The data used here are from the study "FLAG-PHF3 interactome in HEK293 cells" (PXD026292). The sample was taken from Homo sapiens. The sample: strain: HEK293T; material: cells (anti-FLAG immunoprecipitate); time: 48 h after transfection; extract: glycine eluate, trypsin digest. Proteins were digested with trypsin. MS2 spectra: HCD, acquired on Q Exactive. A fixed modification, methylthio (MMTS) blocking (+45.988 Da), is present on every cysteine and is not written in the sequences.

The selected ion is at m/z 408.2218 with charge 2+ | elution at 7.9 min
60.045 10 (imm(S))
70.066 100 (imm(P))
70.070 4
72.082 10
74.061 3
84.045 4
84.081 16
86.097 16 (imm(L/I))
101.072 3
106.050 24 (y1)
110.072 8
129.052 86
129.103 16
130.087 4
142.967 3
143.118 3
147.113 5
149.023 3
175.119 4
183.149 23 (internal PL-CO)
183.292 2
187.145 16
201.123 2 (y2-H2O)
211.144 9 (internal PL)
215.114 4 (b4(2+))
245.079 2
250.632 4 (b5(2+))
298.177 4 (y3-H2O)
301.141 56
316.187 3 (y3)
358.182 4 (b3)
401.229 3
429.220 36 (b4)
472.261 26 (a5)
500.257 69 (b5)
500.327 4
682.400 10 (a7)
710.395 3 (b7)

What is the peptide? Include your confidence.
* RSNAAPLS: 90%